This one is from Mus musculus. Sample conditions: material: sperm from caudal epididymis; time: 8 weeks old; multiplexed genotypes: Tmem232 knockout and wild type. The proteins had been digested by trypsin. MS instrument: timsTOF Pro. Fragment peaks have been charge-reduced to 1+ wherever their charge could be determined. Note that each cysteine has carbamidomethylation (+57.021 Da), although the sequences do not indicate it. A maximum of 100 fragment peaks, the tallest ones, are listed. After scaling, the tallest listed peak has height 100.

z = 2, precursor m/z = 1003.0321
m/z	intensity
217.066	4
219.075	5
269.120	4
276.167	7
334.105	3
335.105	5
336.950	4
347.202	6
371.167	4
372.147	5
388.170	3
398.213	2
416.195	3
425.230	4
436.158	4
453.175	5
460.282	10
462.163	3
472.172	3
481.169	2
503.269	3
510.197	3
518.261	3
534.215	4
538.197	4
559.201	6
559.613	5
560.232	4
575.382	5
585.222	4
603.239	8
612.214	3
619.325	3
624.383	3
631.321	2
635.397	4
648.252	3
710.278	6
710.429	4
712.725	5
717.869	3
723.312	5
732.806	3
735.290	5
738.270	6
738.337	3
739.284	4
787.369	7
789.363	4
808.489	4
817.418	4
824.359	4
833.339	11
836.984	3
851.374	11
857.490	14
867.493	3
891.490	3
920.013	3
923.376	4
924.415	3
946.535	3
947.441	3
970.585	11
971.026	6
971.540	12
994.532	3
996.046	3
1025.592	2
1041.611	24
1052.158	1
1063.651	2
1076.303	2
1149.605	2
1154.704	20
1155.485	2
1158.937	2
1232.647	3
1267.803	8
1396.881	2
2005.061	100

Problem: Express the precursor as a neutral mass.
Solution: In daltons, 2004.050, from (m/z − 1.00728) × 2.

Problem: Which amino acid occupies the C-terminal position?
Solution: It is arginine (R).

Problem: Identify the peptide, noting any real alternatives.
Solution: GM[Oxidation]EFEGAIIALFHLLATR
ID confidence: near certain, 99%

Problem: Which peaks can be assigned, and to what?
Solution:
- 2005.061: precursor
- 1041.611: y9
- 1154.704: y10
- 857.490: y7
- 851.374: b8
- 970.585: y8
- 833.339: b8-H2O
- 460.282: y4
- 603.239: b6-CH4SO
- 1267.803: y11
- 276.167: y2
- 738.270: b7
- 710.278: a7
- 347.202: y3
- 971.026: precursor-CH4SO 2+
- 453.175: a4
- 710.429: y6
- 334.105: b3
- 994.532: precursor-NH3 2+
- 481.169: b4

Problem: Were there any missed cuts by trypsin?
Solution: No.

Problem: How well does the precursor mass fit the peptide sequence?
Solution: The calculated m/z comes out at 1003.0324, for an error of -0.3 ppm.